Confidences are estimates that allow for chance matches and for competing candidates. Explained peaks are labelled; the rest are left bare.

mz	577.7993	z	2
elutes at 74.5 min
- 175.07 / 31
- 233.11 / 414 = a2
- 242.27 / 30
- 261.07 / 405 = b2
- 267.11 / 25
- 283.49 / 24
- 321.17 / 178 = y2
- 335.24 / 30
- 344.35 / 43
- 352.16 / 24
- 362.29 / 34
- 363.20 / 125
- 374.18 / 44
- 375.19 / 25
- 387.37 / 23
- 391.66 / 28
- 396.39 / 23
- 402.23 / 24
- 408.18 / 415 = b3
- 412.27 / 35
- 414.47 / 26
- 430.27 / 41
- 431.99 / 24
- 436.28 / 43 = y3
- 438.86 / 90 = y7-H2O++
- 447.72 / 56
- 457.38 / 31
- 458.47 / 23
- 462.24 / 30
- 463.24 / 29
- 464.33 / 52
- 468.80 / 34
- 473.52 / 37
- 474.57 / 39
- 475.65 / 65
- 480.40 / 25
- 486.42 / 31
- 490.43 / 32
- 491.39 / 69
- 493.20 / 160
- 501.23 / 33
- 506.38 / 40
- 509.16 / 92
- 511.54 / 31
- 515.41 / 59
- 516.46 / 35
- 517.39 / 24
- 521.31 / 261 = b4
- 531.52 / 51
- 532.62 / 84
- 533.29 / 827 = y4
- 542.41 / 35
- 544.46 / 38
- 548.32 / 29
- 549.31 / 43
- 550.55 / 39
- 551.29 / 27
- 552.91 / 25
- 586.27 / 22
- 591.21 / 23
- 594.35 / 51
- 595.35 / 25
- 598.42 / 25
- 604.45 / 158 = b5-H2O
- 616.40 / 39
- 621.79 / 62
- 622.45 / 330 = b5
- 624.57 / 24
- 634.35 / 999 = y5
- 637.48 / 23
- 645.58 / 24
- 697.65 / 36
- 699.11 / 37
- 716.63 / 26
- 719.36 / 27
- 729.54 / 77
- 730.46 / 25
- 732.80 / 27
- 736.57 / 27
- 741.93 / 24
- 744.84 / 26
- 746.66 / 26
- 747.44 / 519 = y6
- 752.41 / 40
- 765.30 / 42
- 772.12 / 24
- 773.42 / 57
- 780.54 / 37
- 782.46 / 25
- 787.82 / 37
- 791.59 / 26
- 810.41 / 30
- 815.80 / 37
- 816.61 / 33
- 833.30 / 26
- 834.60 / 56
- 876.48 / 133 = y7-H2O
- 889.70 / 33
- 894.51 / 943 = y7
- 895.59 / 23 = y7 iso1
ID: FLFLTPDC[+71.0371]K (0.75)
Neutral mass: 1153.584 Da

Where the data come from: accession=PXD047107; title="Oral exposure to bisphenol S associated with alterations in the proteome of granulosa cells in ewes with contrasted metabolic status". Sampled organism(s): Ovis aries. The peptides result from digestion with trypsin. The instrument in this experiment was LTQ Orbitrap Velos. MS2 resolution: low (0.5 m/z tolerance).